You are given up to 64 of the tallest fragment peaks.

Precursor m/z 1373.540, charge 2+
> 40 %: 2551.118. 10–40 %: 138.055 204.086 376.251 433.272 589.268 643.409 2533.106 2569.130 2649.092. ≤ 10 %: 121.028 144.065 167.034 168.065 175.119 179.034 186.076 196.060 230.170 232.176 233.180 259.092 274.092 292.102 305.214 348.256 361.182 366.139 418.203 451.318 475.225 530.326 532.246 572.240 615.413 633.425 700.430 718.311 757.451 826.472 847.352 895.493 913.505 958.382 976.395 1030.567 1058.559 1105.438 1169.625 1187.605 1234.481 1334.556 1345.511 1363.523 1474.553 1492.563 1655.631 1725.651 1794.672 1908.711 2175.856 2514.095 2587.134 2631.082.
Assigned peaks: 175.12 -> y1 +R; 361.18 -> y3 +GE; 418.20 -> y4 +G; 475.23 -> y5 +G; 532.25 -> y6 +G; 589.27 -> y7 +G; 718.31 -> y8 +E; 847.35 -> y9 +E; 976.40 -> y10 +E; 1105.44 -> y11 +E; 1234.48 -> y12 +E; 1363.52 -> y13 +E; 1492.56 -> y14 +E; 1655.63 -> y15 +Y; 376.25 -> b1 +(+304.21)-A; 433.27 -> b2 +G; 530.33 -> b3 +P; 643.41 -> b4 +L; 700.43 -> b5 +G; 757.45 -> b6 +G; 572.24 -> y7-NH3; 958.38 -> y10-H2O; 1345.51 -> y13-H2O; 1474.55 -> y14-H2O; 826.47 -> b7-H3PO4; 348.26 -> a1; 615.41 -> a4; 305.21 -> tag ion
Best match: (+304.21)-AGPLGGS(+79.97)S(+79.97)YEEEEEEEGGGGGER (medium, 75%) or (+304.21)-AGPLGGS(+79.97)SY(+79.97)EEEEEEEGGGGGER (very low, 20%) or (+304.21)-AGPLGGSS(+79.97)Y(+79.97)EEEEEEEGGGGGER (very low, 5%)
Localization is not certain.

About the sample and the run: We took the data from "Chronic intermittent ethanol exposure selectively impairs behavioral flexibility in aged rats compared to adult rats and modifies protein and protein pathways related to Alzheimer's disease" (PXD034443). The sample derives from Rattus norvegicus. The protease used was trypsin. The mass spectrometer used for acquisition was Q Exactive HF.